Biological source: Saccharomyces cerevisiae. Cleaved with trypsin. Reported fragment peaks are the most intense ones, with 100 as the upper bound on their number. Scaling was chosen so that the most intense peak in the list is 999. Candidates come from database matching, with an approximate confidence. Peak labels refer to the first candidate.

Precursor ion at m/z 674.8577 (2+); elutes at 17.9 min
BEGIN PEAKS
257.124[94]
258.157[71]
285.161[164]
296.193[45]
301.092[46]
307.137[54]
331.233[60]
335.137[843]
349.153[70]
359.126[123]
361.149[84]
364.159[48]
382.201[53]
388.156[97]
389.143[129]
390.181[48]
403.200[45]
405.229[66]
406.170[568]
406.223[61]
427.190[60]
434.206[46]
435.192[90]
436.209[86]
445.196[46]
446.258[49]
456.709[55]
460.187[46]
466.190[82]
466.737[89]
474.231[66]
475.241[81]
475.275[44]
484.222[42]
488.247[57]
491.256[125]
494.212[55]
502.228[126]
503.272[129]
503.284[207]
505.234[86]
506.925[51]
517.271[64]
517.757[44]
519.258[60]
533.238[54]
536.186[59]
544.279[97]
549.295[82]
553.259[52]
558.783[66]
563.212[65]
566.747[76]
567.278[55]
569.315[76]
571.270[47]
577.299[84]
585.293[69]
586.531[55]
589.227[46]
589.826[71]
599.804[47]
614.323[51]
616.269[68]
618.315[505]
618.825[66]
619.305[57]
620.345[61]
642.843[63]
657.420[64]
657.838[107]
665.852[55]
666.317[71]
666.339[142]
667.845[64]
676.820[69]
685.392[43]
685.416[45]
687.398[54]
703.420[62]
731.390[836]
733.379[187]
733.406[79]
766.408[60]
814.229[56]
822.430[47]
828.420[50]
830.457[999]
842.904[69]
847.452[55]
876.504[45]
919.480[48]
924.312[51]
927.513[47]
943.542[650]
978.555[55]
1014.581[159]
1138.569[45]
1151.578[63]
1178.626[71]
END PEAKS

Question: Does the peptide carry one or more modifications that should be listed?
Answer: No, nothing to report.

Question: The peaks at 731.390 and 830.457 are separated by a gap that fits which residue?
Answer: The interval measures 99.067 and matches valine (V), residue mass 99.068.

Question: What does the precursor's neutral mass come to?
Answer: 1347.701 Da, where the mass equals 2 times (m/z − 1.00728).

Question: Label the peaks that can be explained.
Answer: 331.233 -> y3 +ALK | 446.258 -> y4 +D | 503.284 -> y5 +G | 731.390 -> y7 +ID | 830.457 -> y8 +V | 943.542 -> y9 +I | 1014.581 -> y10 +A | 335.137 -> b3 +GNY | 406.170 -> b4 +A | 519.258 -> b5 +I | 618.315 -> b6 +V | 388.156 -> b4-H2O | 389.143 -> b4-NH3 | 502.228 -> b5-NH3 | 828.420 -> b8-H2O | 307.137 -> a3 | 491.256 -> a5 | 665.852 -> parent-H2O 2+ | 666.339 -> parent-NH3 2+

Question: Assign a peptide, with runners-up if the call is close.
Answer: GNYAIVIDGDALK (confidence 98%)

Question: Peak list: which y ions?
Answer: y3, y4, y5, y7, y8, y9 and y10.

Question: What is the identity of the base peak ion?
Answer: m/z 830.457 = y8; the last 8 residues (VIDGDALK), charge 1+.